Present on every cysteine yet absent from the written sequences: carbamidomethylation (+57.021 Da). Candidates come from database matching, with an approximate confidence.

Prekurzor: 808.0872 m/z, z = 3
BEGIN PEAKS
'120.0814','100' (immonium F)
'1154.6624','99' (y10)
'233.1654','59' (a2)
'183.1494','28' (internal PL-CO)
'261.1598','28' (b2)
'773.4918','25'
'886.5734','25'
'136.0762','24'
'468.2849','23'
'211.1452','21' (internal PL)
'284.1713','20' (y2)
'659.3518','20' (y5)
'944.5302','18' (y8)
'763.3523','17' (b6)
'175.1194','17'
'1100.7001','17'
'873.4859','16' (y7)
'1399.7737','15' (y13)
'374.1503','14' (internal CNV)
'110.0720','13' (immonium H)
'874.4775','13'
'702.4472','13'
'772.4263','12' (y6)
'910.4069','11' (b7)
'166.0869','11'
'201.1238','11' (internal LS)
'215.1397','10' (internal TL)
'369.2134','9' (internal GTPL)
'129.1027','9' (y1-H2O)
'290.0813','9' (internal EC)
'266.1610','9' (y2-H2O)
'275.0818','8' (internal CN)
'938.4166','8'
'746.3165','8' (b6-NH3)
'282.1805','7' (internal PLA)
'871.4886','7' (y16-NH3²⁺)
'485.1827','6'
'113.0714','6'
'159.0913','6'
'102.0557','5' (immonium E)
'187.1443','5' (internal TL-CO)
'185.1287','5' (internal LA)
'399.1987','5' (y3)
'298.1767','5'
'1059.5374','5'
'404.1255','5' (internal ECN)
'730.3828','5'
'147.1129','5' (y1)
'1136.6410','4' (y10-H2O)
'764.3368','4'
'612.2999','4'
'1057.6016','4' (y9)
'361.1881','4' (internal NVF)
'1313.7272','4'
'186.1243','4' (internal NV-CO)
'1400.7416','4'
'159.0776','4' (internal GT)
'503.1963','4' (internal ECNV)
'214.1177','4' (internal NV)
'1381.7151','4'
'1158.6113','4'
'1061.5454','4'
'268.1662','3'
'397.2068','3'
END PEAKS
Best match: FLECNVFLSGTPLATLFLDHK (secure)
Mods: only the fixed ones
Theoretical neutral mass: 2421.2403 Da
Error: -0.2 ppm
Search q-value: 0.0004
Measured neutral mass: 2421.240 Da
Residues whose order the peaks leave open: F1-L2, E3-V6, S9-T11, F17-L18

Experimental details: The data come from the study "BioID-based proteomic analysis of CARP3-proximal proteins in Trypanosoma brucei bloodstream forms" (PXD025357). Species: Trypanosoma brucei. Proteolytic enzyme: trypsin. Spectra were acquired on Q Exactive. Charge deconvolution was applied to those fragments whose charge was readable.